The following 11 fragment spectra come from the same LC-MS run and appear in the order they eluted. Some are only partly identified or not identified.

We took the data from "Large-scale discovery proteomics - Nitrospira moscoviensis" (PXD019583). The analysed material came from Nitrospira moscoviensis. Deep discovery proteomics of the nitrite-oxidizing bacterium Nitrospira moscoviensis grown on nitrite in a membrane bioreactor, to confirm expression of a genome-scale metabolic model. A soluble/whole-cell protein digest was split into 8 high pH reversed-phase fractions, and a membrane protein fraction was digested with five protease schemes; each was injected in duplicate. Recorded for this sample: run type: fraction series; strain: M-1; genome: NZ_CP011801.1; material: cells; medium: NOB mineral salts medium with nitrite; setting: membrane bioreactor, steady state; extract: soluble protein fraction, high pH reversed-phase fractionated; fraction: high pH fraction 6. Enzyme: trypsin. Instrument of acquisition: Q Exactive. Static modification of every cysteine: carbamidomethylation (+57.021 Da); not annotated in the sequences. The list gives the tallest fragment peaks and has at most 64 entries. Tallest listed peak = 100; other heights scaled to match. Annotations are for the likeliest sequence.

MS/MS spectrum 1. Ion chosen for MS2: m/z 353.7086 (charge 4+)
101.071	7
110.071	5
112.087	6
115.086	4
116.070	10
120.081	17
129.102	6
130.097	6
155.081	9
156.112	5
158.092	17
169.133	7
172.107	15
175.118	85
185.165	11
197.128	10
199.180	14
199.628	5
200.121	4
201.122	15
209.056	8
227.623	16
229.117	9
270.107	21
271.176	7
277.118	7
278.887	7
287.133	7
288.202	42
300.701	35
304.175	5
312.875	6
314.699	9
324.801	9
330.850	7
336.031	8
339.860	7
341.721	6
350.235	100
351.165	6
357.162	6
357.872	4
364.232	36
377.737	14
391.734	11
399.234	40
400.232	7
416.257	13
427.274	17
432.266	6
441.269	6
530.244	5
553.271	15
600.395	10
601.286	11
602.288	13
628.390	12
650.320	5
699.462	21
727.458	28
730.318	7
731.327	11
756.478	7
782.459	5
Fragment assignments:
| m/z | ion |
|---|---|
| 101.071 | Imm-Q |
| 112.087 | Imm-R-NH3 |
| 120.081 | Imm-F |
| 158.092 | y1-NH3 |
| 175.118 | y1 |
| 200.121 | y3-NH3 2+ |
| 270.107 | internal PGD |
| 271.176 | y2-NH3 |
| 288.202 | y2 |
| 304.175 | b2 |
| 314.699 | b5 2+ |
| 364.232 | b6 2+ |
| 399.234 | y3-NH3 |
| 416.257 | y3 |
| 432.266 | b3 |
| 441.269 | b8 2+ |
| 600.395 | a5 |
| 628.390 | b5 |
| 699.462 | a6 |
| 727.458 | b6 |
Top hit: FRKPVVPGDQLR 99%
Elemental formula: C64H106N20O16 | Theoretical neutral mass: 1410.8096 Da | Matched intensity: 44% | Bonds covered: 8 of 11 | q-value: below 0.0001

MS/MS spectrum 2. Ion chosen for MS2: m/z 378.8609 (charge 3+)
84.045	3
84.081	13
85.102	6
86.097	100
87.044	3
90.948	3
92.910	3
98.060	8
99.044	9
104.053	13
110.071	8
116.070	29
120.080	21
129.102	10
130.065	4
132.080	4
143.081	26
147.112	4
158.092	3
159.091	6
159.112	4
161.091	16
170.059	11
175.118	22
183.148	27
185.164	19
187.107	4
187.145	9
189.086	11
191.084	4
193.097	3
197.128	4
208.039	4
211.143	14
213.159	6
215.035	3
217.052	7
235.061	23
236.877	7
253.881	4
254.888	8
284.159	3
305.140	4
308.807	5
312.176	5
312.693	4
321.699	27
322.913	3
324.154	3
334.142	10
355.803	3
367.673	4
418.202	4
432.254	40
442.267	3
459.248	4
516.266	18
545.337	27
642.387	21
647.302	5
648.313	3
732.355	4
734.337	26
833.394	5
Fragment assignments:
| m/z | ion |
|---|---|
| 86.097 | Imm-L/I |
| 104.053 | Imm-M |
| 110.071 | Imm-H |
| 120.080 | Imm-F |
| 158.092 | y1-NH3 |
| 161.091 | a2 |
| 175.118 | y1 |
| 189.086 | b2 |
| 284.159 | b3-H2O |
| 312.176 | y2 |
| 324.154 | y5 2+ |
| 367.673 | y6 2+ |
| 459.248 | y3 |
| 516.266 | y4 |
| 647.302 | y5 |
| 734.337 | y6 |
| 833.394 | y7 |
Top hit: STIVSMGFHR 99%
Elemental formula: C49H79N15O14S | Theoretical neutral mass: 1133.5652 Da | Matched intensity: 37% | Bonds covered: 8 of 9 | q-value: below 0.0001

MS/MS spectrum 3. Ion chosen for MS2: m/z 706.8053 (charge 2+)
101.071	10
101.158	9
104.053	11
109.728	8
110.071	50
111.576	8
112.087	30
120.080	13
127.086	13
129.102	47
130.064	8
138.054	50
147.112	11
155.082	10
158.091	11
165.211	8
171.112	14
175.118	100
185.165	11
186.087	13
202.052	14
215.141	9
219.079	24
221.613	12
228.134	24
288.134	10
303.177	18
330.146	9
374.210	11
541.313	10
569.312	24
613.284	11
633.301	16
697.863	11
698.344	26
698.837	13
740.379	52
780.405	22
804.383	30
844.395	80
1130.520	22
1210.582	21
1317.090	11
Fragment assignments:
| m/z | ion |
|---|---|
| 104.053 | Imm-M |
| 112.087 | Imm-R-NH3 |
| 120.080 | Imm-F |
| 155.082 | b2-CH4SO |
| 158.091 | y1-NH3 |
| 175.118 | y1 |
| 219.079 | b2 |
| 303.177 | y3 |
| 374.210 | y4 |
| 740.379 | y7-CH4SO |
| 804.383 | y7 |
Top hit: AM[+15.9949]ENFPM[+15.9949]WAGAR 90%
Elemental formula: C61H89N17O18S2 | Theoretical neutral mass: 1411.6013 Da | Matched intensity: 34% | Bonds covered: 5 of 11 | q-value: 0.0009

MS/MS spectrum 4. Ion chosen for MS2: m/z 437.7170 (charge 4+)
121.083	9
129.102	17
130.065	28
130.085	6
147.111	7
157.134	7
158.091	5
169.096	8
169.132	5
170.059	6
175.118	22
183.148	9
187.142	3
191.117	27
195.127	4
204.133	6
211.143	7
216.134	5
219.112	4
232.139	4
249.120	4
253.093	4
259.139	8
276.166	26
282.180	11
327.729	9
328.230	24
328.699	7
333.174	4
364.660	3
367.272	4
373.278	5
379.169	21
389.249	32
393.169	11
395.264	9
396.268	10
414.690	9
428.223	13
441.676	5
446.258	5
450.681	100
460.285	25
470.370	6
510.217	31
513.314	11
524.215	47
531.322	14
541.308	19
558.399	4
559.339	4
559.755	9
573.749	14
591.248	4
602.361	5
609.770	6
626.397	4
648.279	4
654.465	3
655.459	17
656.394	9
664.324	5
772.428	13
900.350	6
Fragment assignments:
| m/z | ion |
|---|---|
| 158.091 | y1-NH3 |
| 175.118 | y1 |
| 195.127 | y3 2+ |
| 253.093 | internal HD |
| 259.139 | y2-NH3 |
| 276.166 | y2 |
| 389.249 | y3 |
| 393.169 | b7 2+ |
| 441.676 | b8-H2O 2+ |
| 450.681 | b8 2+ |
| 460.285 | y4 |
| 513.314 | y5-H2O |
| 524.215 | b9 2+ |
| 531.322 | y5 |
| 573.749 | b10 2+ |
| 591.248 | b5 |
| 602.361 | y6 |
| 900.350 | b8 |
Top hit: GDRFDGHDFVAAALTR 99%
Elemental formula: C76H114N24O24 | Theoretical neutral mass: 1746.8438 Da | Matched intensity: 44% | Bonds covered: 10 of 15 | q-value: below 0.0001

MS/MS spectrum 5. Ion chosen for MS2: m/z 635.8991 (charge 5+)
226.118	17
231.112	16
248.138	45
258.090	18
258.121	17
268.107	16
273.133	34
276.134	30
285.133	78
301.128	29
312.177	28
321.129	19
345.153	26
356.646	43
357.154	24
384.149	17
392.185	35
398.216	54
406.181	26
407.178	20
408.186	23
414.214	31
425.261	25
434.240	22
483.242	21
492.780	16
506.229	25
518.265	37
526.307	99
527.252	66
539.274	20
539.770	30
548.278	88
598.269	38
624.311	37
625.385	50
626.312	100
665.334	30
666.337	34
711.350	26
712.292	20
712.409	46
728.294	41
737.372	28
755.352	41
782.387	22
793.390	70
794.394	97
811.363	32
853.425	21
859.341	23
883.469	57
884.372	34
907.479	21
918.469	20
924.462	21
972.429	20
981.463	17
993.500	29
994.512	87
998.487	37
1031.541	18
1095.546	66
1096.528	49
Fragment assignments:
| m/z | ion |
|---|---|
| 285.133 | b2 |
| 312.177 | y2 |
| 384.149 | internal PDGN |
| 398.216 | b3 |
| 425.261 | y3 |
| 526.307 | y4 |
| 527.252 | b4 |
| 539.274 | y10-H2O 2+ |
| 539.770 | y10-NH3 2+ |
| 548.278 | y10 2+ |
| 624.311 | b5 |
| 712.409 | y6 |
| 755.352 | b6 |
| 883.469 | y8 |
| 981.463 | y9-NH3 |
| 998.487 | y9 |
| 1095.546 | y10 |
Top hit: FHLEPMETPVCHM[+15.9949]AVVADPDGNSVTIHR 85% / FHLEPM[+15.9949]ETPVCHMAVVADPDGNSVTIHR 5%
Elemental formula: C136H211N39O43S3 | Theoretical neutral mass: 3174.4685 Da | Matched intensity: 35% | Bonds covered: 12 of 27 | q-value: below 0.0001
Further peaks fit a co-eluting peptide: QFSIGAFGTAGGR [z=2] - b2 276.134, y6 518.265, y7 665.334, y9 793.390, y11 993.500

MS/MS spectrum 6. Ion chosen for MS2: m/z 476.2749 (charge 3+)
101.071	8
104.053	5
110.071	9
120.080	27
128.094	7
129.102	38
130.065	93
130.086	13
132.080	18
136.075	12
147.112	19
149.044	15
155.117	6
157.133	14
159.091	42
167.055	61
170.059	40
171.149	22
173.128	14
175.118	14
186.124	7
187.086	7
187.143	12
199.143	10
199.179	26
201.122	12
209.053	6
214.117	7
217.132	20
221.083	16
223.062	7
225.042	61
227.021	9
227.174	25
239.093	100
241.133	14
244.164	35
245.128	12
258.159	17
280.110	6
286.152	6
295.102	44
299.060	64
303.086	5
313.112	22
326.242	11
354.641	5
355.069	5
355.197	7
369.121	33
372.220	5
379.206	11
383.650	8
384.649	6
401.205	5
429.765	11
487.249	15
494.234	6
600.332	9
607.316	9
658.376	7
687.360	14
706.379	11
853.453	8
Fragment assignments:
| m/z | ion |
|---|---|
| 101.071 | Imm-Q |
| 129.102 | y1-H2O |
| 130.086 | y1-NH3 |
| 147.112 | y1 |
| 199.179 | a2 |
| 227.174 | b2 |
| 244.164 | y2 |
| 326.242 | b3 |
| 355.197 | y3-NH3 |
| 372.220 | y3 |
| 487.249 | y4 |
| 600.332 | y5 |
| 687.360 | y6 |
Top hit: LIVVSDLSLDQPK 90%
Elemental formula: C64H111N15O21 | Theoretical neutral mass: 1425.8079 Da | Matched intensity: 19% | Bonds covered: 8 of 12 | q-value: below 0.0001

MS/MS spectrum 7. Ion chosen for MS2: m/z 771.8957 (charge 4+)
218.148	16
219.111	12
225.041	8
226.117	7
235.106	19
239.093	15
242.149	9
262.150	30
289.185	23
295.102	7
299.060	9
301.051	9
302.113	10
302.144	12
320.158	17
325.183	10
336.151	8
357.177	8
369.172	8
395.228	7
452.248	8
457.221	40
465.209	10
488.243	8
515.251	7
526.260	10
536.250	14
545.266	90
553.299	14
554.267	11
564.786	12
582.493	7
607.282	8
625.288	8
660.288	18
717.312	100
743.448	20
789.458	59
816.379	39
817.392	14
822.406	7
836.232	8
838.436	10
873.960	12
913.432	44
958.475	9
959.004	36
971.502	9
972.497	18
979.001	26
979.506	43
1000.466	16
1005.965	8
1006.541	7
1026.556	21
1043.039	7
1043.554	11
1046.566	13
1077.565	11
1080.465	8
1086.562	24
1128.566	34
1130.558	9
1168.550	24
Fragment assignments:
| m/z | ion |
|---|---|
| 242.149 | b3 |
| 262.150 | y2 |
| 302.113 | internal DW |
| 357.177 | b4 |
| 369.172 | internal PVGD |
| 452.248 | internal PASPV |
| 457.221 | y9 2+ |
| 488.243 | y4 |
| 536.250 | y11 2+ |
| 545.266 | y5 |
| 564.786 | b10 2+ |
| 660.288 | y6 |
| 717.312 | y7 |
| 816.379 | y8 |
| 913.432 | y9 |
| 959.004 | b17 2+ |
| 979.001 | y19 2+ |
| 979.506 | y19 2+ 13C |
| 1000.466 | y10 |
| 1043.039 | b19 2+ |
| 1077.565 | b20-H2O 2+ |
| 1086.562 | b20 2+ |
| 1128.566 | b10 |
| 1168.550 | y12 |
Top hit: GLADWVDKKDPPLRPLDPASPVGDGPESR 90%
Elemental formula: C136H214N38O44 | Theoretical neutral mass: 3083.5676 Da | Matched intensity: 57% | Bonds covered: 13 of 28 | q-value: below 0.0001

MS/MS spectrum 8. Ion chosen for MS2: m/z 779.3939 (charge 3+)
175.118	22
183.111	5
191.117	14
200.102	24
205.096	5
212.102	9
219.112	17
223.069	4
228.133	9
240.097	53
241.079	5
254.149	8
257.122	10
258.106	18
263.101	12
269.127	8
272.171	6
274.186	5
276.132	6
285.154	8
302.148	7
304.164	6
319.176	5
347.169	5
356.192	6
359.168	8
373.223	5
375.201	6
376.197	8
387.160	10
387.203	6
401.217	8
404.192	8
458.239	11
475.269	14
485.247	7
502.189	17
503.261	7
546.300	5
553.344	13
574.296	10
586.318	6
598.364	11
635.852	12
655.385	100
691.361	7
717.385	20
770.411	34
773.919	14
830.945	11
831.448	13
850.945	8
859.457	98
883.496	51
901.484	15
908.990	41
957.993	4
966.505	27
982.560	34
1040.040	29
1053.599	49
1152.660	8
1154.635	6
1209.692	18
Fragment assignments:
| m/z | ion |
|---|---|
| 175.118 | y1 |
| 228.133 | internal NL |
| 240.097 | b2-H2O |
| 241.079 | b2-NH3 |
| 258.106 | b2 |
| 263.101 | internal FD |
| 276.132 | internal QF |
| 285.154 | internal GNL |
| 387.160 | b3-H2O |
| 502.189 | b4-H2O |
| 586.318 | y11 2+ |
| 635.852 | y12 2+ |
| 717.385 | y13 2+ |
| 773.919 | y14 2+ |
| 830.945 | y15 2+ |
| 831.448 | y15 2+ 13C |
| 850.945 | y16-NH3 2+ |
| 859.457 | y16 2+ |
| 901.484 | y9 |
| 908.990 | y17 2+ |
| 957.993 | y18-NH3 2+ |
| 966.505 | y18 2+ |
| 1040.040 | y19 2+ |
Top hit: EQFDVGNLYVNRPITGAMVGR 99%
Elemental formula: C102H162N30O31S | Theoretical neutral mass: 2335.1743 Da | Matched intensity: 44% | Bonds covered: 11 of 20 | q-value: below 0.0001
Further peaks fit a co-eluting peptide: GAAFGVAVLDGPAGVVR [z=2] - b3 200.102, y2 274.186, b4 347.169, b5 404.192, b6 503.261, b7 574.296, y6 598.364, y7 655.385, y8 770.411, y9 883.496, y10 982.560, y11 1053.599, y12 1152.660, y13 1209.692

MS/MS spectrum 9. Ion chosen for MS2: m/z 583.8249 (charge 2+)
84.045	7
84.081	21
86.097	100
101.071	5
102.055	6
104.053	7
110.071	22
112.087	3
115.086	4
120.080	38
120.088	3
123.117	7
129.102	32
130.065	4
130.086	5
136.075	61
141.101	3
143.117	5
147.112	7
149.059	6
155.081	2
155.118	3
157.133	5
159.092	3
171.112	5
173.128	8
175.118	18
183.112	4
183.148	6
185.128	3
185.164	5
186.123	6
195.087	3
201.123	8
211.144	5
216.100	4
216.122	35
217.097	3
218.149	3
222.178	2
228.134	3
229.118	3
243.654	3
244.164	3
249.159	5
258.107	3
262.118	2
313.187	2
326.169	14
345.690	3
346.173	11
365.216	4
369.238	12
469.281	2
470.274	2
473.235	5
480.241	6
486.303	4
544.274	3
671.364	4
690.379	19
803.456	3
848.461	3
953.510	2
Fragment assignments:
| m/z | ion |
|---|---|
| 84.081 | Imm-K-NH3 |
| 86.097 | Imm-L/I |
| 120.080 | Imm-F |
| 129.102 | y1-H2O |
| 130.086 | y1-NH3 |
| 136.075 | Imm-Y |
| 147.112 | y1 |
| 173.128 | a2 |
| 183.112 | b2-H2O |
| 183.148 | internal LP-CO |
| 201.123 | b2 |
| 211.144 | internal LP |
| 218.149 | y2 |
| 229.118 | internal LD |
| 326.169 | internal PLD |
| 345.690 | y6 2+ |
| 346.173 | b3-H2O |
| 365.216 | y3 |
| 473.235 | internal PLDF |
| 480.241 | y4 |
| 544.274 | internal PLDFA |
| 690.379 | y6 |
| 803.456 | y7 |
Top hit: LSYLPLDFAK 99%
Elemental formula: C57H87N11O15 | Theoretical neutral mass: 1165.6383 Da | Matched intensity: 62% | Bonds covered: 7 of 9 | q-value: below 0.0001

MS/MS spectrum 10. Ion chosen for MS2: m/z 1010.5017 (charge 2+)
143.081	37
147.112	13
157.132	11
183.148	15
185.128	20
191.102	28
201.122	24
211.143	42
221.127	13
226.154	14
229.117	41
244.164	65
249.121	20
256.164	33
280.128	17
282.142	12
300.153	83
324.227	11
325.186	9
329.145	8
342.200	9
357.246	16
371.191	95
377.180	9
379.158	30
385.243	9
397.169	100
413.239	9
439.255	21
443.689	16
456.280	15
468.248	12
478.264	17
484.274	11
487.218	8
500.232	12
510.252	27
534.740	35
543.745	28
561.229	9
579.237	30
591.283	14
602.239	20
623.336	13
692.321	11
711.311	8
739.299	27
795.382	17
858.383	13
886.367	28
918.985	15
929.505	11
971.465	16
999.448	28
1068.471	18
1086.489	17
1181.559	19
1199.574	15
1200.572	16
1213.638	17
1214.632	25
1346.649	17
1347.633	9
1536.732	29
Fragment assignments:
| m/z | ion |
|---|---|
| 143.081 | b2 |
| 191.102 | y2 |
| 256.164 | b3 |
| 371.191 | b4 |
| 456.280 | a5 |
| 484.274 | b5 |
| 1536.732 | y13 |
Top hit: AALDLPPEYDHFLSLFTA 90%
Elemental formula: C96H138N20O28 | Theoretical neutral mass: 2018.9989 Da | Matched intensity: 17% | Bonds covered: 5 of 17 | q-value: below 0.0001

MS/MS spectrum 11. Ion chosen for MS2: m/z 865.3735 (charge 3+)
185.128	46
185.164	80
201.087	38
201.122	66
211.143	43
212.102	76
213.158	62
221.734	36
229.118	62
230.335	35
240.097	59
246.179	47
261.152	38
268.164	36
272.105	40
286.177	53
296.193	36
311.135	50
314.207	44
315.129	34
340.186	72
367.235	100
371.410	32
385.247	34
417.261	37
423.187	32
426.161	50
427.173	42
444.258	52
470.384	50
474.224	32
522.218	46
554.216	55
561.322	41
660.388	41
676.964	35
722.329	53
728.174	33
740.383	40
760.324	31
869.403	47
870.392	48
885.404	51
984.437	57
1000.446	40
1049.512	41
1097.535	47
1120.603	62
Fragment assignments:
| m/z | ion |
|---|---|
| 240.097 | b2-H2O |
| 311.135 | b3-H2O |
| 315.129 | internal ANE |
| 426.161 | b4-NH3 |
| 522.218 | y4 |
| 554.216 | b5-H2O |
| 722.329 | y6 |
| 869.403 | y7 |
| 984.437 | y8 |
| 1097.535 | y9 |
Top hit: EQANEMFGDGIM[+15.9949]SAIDFSLDMEK 40% / EQANEM[+15.9949]FGDGIMSAIDFSLDMEK 20%